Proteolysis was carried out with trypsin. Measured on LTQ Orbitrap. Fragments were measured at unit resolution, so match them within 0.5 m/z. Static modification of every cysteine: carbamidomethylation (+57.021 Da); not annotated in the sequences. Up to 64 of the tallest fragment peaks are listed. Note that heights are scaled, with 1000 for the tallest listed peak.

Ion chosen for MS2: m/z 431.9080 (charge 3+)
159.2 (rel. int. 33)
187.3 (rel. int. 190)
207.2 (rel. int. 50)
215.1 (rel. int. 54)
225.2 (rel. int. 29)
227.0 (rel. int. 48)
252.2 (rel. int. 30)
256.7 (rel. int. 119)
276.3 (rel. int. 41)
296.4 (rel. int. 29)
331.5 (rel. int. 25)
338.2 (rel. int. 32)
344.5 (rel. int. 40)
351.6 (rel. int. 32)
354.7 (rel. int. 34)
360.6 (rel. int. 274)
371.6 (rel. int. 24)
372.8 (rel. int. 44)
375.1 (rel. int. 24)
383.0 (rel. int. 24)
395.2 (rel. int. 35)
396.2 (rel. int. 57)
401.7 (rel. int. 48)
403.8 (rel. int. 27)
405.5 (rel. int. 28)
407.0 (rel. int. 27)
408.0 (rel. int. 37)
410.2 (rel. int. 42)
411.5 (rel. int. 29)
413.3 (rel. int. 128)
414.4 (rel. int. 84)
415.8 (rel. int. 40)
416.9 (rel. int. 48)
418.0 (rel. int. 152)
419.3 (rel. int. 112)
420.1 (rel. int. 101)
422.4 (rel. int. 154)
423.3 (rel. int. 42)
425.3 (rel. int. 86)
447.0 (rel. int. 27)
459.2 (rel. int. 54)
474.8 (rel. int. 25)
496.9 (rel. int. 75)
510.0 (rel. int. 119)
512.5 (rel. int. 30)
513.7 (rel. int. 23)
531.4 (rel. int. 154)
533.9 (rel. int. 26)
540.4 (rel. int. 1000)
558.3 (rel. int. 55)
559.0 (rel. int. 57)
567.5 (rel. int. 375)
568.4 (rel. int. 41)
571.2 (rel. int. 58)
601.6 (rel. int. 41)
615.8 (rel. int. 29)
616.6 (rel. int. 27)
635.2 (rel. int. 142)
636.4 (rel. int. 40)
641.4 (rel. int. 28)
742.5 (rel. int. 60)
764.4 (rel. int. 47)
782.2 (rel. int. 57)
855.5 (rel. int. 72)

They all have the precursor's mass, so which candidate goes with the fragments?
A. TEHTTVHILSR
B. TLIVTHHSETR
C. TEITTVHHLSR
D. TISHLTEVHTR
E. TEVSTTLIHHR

Choice D (TISHLTEVHTR). b and y ion matches: 3 for A, 6 for B, 6 for C, 14 for D and 3 for E.

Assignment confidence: very high
Fragment assignments: 187.3 -> a2 | 215.1 -> b2 | 256.7 -> y4 2+ | 276.3 -> y2 | 360.6 -> y9 3+ | 413.3 -> y3 | 496.9 -> y8 2+ | 510.0 -> b9 2+ | 512.5 -> y4 | 531.4 -> y9-H2O 2+ | 540.4 -> y9 2+ | 641.4 -> y5 | 742.5 -> y6 | 855.5 -> y7